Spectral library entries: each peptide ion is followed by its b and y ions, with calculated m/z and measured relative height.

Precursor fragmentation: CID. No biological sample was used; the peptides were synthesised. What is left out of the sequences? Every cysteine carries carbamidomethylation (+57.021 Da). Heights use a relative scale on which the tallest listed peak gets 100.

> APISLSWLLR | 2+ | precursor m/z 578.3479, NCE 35
169.097	4	b2
175.119	5	y1
282.181	12	b3
288.203	16	y2
337.703	1	y5++
369.213	10	b4
394.245	1	y6++
401.287	15	y3
437.761	2	y7++
482.297	16	b5
494.303	11	y8++
542.829	79	y9++
569.329	25	b6
587.366	32	y4
674.398	97	y5
755.409	3	b7
787.482	37	y6
868.493	8	b8
874.515	100	y7
981.577	7	b9
987.599	36	y8
1084.651	1	y9

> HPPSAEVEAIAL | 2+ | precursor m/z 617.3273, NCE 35
203.139	4	y2
235.119	1	b2
310.145	1	b6++
316.223	1	y3
332.172	1	b3
387.260	1	y4
419.204	1	b4
424.201	1	b8++
459.719	13	b9++
490.241	1	b5
516.261	52	b10++
516.303	52	y5
551.780	100	b11++
718.352	2	b7
744.414	1	y7
815.451	1	y8
847.394	2	b8
902.483	1	y9
918.432	11	b9
999.536	1	y10
1031.516	13	b10
1102.553	2	b11

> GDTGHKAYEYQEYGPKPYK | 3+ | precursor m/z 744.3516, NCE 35
268.166	1	y4++
274.103	3	b3
298.643	1	b6++
310.176	6	y2
316.692	1	y5++
331.125	1	b4
345.203	4	y6++
407.229	55	y3
415.693	2	b8++
426.734	25	y7++
468.184	13	b5
480.215	7	b9++
491.256	3	y8++
535.324	10	y4
555.285	10	y9++
561.746	17	b10++
596.279	19	b6
625.775	38	b11++
632.377	41	y5
636.817	39	y10++
667.316	17	b7
689.398	95	y6
690.297	77	b12++
701.338	19	y11++
771.828	24	b13++
782.870	22	y12++
800.339	32	b14++
818.388	69	y13++
830.379	18	b8
848.866	7	b15++
852.461	100	y7
882.436	56	y14++
912.913	70	b16++
950.965	26	y15++
959.422	37	b9
961.439	9	b17++
979.476	24	y16++
981.504	68	y8
1042.971	78	b18++
1087.513	2	y18++
1109.563	16	y9
1122.485	19	b10
1250.544	9	b11
1272.626	5	y10
1379.586	12	b12
1401.668	1	y11
1542.650	9	b13
1564.732	1	y12
1599.671	8	b14
1635.769	1	y13

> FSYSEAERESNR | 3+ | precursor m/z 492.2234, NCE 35
145.085	1	y2++
175.119	1	y1
235.108	9	b2
253.122	1	y4++
289.162	1	y2
331.172	1	y5++
376.194	1	y3
395.694	1	y6++
398.171	1	b3
431.212	3	y7++
485.717	1	b8++
495.734	1	y8++
505.237	1	y4
539.250	14	y9++
550.238	1	b9++
614.246	1	b5
620.781	100	y10++
650.776	1	b11++
661.338	1	y5
664.297	31	y11++
685.283	1	b6
790.380	1	y6
814.325	1	b7

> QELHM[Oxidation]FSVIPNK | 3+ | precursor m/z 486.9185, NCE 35
147.113	3	y1
179.608	2	y3++
236.150	7	y4++
258.108	6	b2
261.156	2	y2
285.684	4	y5++
328.147	4	b5++
329.200	6	y6++
358.208	100	y3
371.193	6	b3
401.681	12	b6++
402.734	6	y7++
445.197	12	b7++
471.293	58	y4
476.252	39	y8++
494.731	2	b8++
508.251	4	b4
544.781	19	y9++
551.273	7	b9++
570.361	68	y5
601.324	35	y10++
655.287	2	b5
656.821	5	b11++
657.393	37	y6
665.845	6	y11++
802.355	2	b6
804.461	18	y7
889.387	2	b7
951.497	1	y8
988.456	1	b8
1101.540	1	b9
1198.593	1	b10

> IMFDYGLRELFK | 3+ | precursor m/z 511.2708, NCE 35
147.113	1	y1
204.136	1	y3++
245.132	6	b2
294.181	1	y2
392.200	1	b3
403.250	1	y6++
407.265	1	y3
431.761	1	y7++
507.227	1	b4
536.308	1	y4
570.806	3	y9++
619.816	1	b10++
644.340	100	y10++
670.291	1	b5
692.409	1	y5
693.350	1	b11++
709.860	24	y11++
727.312	1	b6
862.515	1	y7
996.497	1	b8
1125.540	1	b9

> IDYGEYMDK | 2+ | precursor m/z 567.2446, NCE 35
229.118	23	b2
262.140	7	y2
278.625	1	y4++
343.147	1	y5++
392.182	7	b3
393.180	7	y3
449.203	2	b4
453.189	17	y7++
556.244	14	y4
578.246	3	b5
685.286	7	y5
741.309	4	b6
742.308	44	y6
872.349	6	b7
905.371	100	y7
987.376	4	b8
1020.398	18	y8

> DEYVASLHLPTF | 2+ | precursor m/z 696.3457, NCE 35
245.077	17	b2
267.134	4	y2
364.187	35	y3
364.211	35	y6++
408.140	57	b3
443.245	1	y8++
458.214	1	b8++
477.271	29	y4
492.779	1	y9++
507.209	44	b4
514.756	2	b9++
563.282	10	b10++
574.311	33	y10++
578.246	33	b5
613.806	35	b11++
614.330	59	y5
638.832	2	y11++
665.278	14	b6
727.414	17	y6
778.362	7	b7
814.446	67	y7
885.483	100	y8
915.421	37	b8
984.551	39	y9
1028.505	72	b9
1125.557	4	b10
1147.615	14	y10
1226.605	16	b11
1276.657	1	y11